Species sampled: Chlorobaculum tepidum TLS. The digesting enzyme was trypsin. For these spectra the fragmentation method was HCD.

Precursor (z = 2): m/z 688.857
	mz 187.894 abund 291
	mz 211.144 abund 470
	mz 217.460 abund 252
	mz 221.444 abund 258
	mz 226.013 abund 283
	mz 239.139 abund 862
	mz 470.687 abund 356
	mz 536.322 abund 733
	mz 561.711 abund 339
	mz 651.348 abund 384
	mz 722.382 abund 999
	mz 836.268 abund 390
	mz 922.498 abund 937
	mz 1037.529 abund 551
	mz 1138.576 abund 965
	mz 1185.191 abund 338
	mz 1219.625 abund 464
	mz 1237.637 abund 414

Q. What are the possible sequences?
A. (ac)-PVTDSIADFITR (99%)

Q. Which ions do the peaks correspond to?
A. 211.14 = a_2, 239.14 = b_2, 536.32 = y_4, 651.35 = y_5, 722.38 = y_6, 922.50 = y_8, 1037.53 = y_9, 1138.58 = y_10, 1219.63 = y_11-H2O, 1237.64 = y_11

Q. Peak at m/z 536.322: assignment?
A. m/z 536.322 represents y_4, namely the last 4 residues (FITR), charge 1+.

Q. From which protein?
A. Small ribosomal subunit protein uS8 (rpsH, P59031), residues 2 to 13.